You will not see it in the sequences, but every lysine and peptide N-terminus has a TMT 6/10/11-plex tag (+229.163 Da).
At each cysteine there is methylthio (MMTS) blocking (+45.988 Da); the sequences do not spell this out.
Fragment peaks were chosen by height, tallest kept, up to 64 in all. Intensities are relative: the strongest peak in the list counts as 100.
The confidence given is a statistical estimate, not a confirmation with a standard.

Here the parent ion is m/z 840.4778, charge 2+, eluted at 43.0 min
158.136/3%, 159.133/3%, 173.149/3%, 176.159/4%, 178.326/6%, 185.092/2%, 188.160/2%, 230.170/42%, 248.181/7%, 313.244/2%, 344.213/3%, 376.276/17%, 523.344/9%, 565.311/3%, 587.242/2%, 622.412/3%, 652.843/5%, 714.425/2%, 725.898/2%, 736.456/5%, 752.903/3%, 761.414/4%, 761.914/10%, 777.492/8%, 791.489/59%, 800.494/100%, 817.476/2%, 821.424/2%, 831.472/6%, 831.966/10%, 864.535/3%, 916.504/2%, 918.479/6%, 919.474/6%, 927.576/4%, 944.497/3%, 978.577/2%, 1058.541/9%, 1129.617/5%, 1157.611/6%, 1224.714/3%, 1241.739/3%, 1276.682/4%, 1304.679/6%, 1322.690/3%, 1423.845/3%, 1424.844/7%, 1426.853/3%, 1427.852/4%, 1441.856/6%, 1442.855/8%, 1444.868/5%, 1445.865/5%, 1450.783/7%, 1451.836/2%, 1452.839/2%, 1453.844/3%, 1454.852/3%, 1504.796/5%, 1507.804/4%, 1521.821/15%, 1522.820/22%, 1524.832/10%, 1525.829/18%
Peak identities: 376.276 = y1 +K, 523.344 = y2 +F, 622.412 = y3 +V, 736.456 = y4 +N, 344.213 = b1 +N, 587.242 = b2 +Y[Phospho], 944.497 = b3 +K, 1058.541 = b4 +N, 1157.611 = b5 +V, 1304.679 = b6 +F, 652.843 = b6++, 916.504 = a3, 1129.617 = a5, 1276.682 = a6, 791.489 = precursor-H3PO4++, 831.472 = precursor-H2O++, 831.966 = precursor-NH3++, 230.170 = cleaved tag
Proposed peptide: NY[Phospho]KNVFK - 99%
Modifications: phosphorylation on Y2
Formula: C67[13C]12H126N14[15N]3O20P
Precursor error: -0.3 ppm
Backbone bonds with an ion: 6 of 6
From protein: Calsequestrin-1 (Casq1, O09165)
Residues: 56-62
Protein's organism: Mus musculus
Precursor neutral mass: 1678.941 Da
Residues the ladder does not order: none

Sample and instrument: Taxon: Mus musculus. Experimental condition: strain: C57BL/6J; material: quadriceps muscle; extract: TiO2 phosphopeptide enrichment (acetyl-lysine flow-through); sex: female; mixed groups: young, aged, aged + Corylin, pooled reference. The peptides come from proteins digested with trypsin. MS/MS acquired on Orbitrap Fusion Lumos.